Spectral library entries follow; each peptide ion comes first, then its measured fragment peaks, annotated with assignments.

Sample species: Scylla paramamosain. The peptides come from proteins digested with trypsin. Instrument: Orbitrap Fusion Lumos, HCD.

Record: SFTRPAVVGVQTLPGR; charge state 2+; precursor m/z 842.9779
```text
101.07[6] immonium Q
110.07[12]
112.09[8] immonium R-NH3
115.09[8]
120.08[12] immonium F
127.09[9] internal PG-CO
129.10[9]
136.08[10]
141.10[4] internal PA-CO
155.08[9] internal PG
158.09[6] y1-NH3
169.10[10] internal PA
172.11[10]
175.12[26] y1
178.30[20]
178.31[4]
183.01[6]
185.03[8]
200.10[4]
201.12[4]
202.08[7]
207.11[43] a2
212.10[7]
215.11[8] y2-NH3
216.10[6]
216.13[6]
226.15[8]
235.11[20] b2
241.13[14]
242.11[5]
242.15[5]
254.15[5]
255.14[9]
258.03[6]
263.07[5]
268.17[14] internal PAV
269.16[7]
270.15[4]
272.17[5]
312.17[33] y3-NH3
318.15[4] b3-H2O
325.19[5]
329.19[31] y3
336.16[7] b3
367.23[6] internal PAVV
368.19[4]
369.18[4]
386.20[4] internal GVQT
387.07[7]
388.20[4]
407.19[4]
414.16[5]
424.25[6] internal PAVVG
428.10[8]
442.28[6] y4
458.11[16]
458.26[6] b9++
464.26[9] a4
472.25[7]
475.23[5] b4-NH3
492.26[22] b4
523.32[5] internal PAVVGV
543.32[5] y5
643.32[4] b6-NH3
666.89[8] y13-NH3++
671.38[5] y6
731.42[5] a7
742.39[4] b7-NH3
759.42[13] b7
820.96[11]
827.47[25] y8
830.49[6] a8
833.97[6] p-H2O++
858.48[9] b8
868.41[9]
915.50[29] b9
926.54[24] y9
940.46[6]
986.58[20] a10
1014.57[21] b10
1025.61[14] y10
1096.65[14] y11
1103.52[4]
1114.64[9] a11
1142.63[9] b11
1149.67[9]
1171.66[4]
1175.69[5] y12-H2O
1193.70[100] y12
1199.65[6]
1215.68[20] a12
1225.67[8] b12-H2O
1243.68[10] b12
1284.74[8]
1328.77[39] a13
1332.78[6] y13-NH3
1356.76[7] b13
1433.82[4] y14-NH3
1482.85[5]
1528.85[6]
```
Reliability: near certain

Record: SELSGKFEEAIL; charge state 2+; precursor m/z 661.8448
```text
102.06[15] immonium E
110.07[100]
115.09[7]
120.08[76] immonium F
126.06[10]
127.09[22]
129.07[6]
129.10[39]
130.07[15]
130.09[6]
132.10[19] y1
136.08[40]
141.10[17]
143.12[7]
147.11[9]
154.05[10]
157.13[11]
158.09[10]
159.09[49]
169.10[12]
169.13[6]
170.06[6]
171.08[17]
171.11[7]
173.13[9]
175.09[9]
175.12[53]
178.30[31]
185.09[7]
185.13[6]
186.12[77]
189.09[67] a2
197.13[12]
199.07[7] b2-H2O
199.18[13]
201.12[18]
212.10[10]
213.09[12]
214.12[24]
215.14[9]
217.08[85] b2
217.13[8]
223.16[13]
225.10[8]
230.11[7]
235.12[11]
243.13[9]
245.19[18] y2
249.12[10]
251.15[22]
273.16[16] internal SGK
277.12[20]
288.20[67]
289.12[11]
312.16[7] b3-H2O
322.19[13]
327.20[10]
330.13[9] internal EEA
330.17[18] b3
362.18[12]
367.16[7]
380.19[8]
403.23[7]
406.16[17] internal FEE
417.20[8] b4
420.22[10] internal SGKF
477.20[20] internal FEEA
483.26[9]
500.28[9]
527.26[10]
533.31[7]
540.29[6]
549.27[13]
588.31[14]
591.28[8]
602.31[10] b6
605.29[14]
644.30[6]
647.35[7]
673.35[8]
677.35[10]
678.31[19]
687.38[7]
731.33[6]
731.38[15] b7-H2O
749.35[30]
749.39[12] b7
775.40[9]
791.39[20]
844.42[6]
862.43[28]
876.46[9]
878.43[17] b8
958.48[8]
963.49[18]
1007.47[23] b9
1050.52[34]
1060.50[8] b10-H2O
1078.51[22] b10
1187.58[7]
```
Reliability: near certain

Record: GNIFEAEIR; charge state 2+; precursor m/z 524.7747
```text
102.06[9] immonium E
110.07[92]
112.09[5] immonium R-NH3
115.09[6]
116.07[6]
120.08[91] immonium F
127.05[8]
127.09[19]
129.10[21]
130.09[6]
136.08[29]
141.07[8]
141.10[6]
147.11[11]
155.05[12] b2-NH3
155.08[5]
156.08[8]
158.09[19] y1-NH3
159.09[10]
166.05[9]
166.09[22]
167.08[5]
169.10[6]
169.13[6]
172.07[36] b2
173.13[7]
175.09[13]
175.12[54] y1
178.30[11]
182.04[6]
182.08[7]
183.11[9]
183.15[8]
185.09[8]
185.16[44]
186.09[6]
187.07[5]
187.11[29]
197.13[8]
199.18[8]
200.14[5]
201.12[10]
203.12[5]
209.10[6]
211.14[5]
212.10[8]
213.16[41]
215.14[7]
216.10[6]
221.09[20]
223.16[10]
226.12[5]
227.10[6]
228.13[6]
229.09[7]
229.15[7]
231.11[11]
233.17[6]
235.12[5]
240.13[18]
243.13[6]
247.11[17]
249.12[97]
251.15[12]
262.15[8]
267.12[28]
269.12[10]
271.18[7] y2-NH3
275.11[8]
277.12[6]
279.13[7]
287.14[5]
288.20[25] y2
295.11[16]
296.10[11]
296.20[7]
303.18[12]
313.12[100]
322.19[35]
342.18[8]
348.19[9]
360.19[21]
362.18[7]
412.19[9]
418.20[6]
461.28[10]
488.28[18] y4
504.28[5]
527.26[6]
617.32[21] y5
618.33[26]
618.37[6]
653.29[10]
731.45[7]
764.39[27] y6
765.40[67]
766.37[10]
878.48[12]
913.44[6]
984.48[6]
```
Reliability: near certain

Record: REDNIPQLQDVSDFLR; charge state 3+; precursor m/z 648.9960
```text
101.07[8] immonium Q
102.06[6] immonium E
110.07[62]
115.09[19]
120.08[52] immonium F
123.08[7]
127.09[16]
129.07[5]
129.10[13]
130.07[9]
136.08[19]
147.11[6]
155.08[5]
158.09[6] y1-NH3
159.09[11]
166.06[5]
166.09[11]
169.10[5] internal VS-H2O
170.06[7]
171.11[6]
175.09[6]
175.12[42] y1
178.30[28]
182.08[6]
183.11[7]
183.15[5]
185.09[5]
185.16[4]
187.11[12] internal VS
197.13[6]
198.12[9] internal PQ-CO
199.18[6]
201.12[8]
203.10[12]
212.10[6]
213.09[9]
215.10[5] internal DV
215.14[8]
222.15[7]
226.12[43] internal PQ
229.15[6]
231.10[10]
233.13[5]
233.16[12] internal FL-CO
235.12[7]
239.11[5]
242.15[8] internal QL
244.09[7] internal QD
251.15[8]
261.12[5]
261.16[5] internal FL
267.24[5]
270.18[13]
271.18[8] y2-NH3
277.12[17]
279.07[5]
286.15[5] b2
288.20[6] y2
339.20[9] internal IPQ
350.13[7] internal SDF
357.18[6] internal LQD
360.16[5]
367.17[5]
384.15[4] b3-NH3
390.21[11]
401.18[44] b3
413.21[7]
418.25[6] y3-NH3
435.27[47] y3
468.17[5]
487.23[5] a4
498.19[12] b4-NH3
515.22[100] b4
550.30[10] y4
565.26[4]
582.29[7] internal PQLQD
583.28[11]
600.31[97] a5
611.28[7] b5-NH3
628.30[90] b5
637.33[38] y5
736.40[51] y6
742.38[8]
825.42[37] a7
834.31[5]
851.42[53] y7
853.42[47] b7
938.50[22] a8
961.47[7] y8-H2O
962.46[21] y8-NH3
966.50[5] b8
979.48[34] y8
1037.52[7]
1057.53[5]
1092.57[27] y9
1184.59[5]
1203.60[8] y10-NH3
1209.59[5] b10
1220.63[5] y10
1317.68[5] y11
```
Reliability: near certain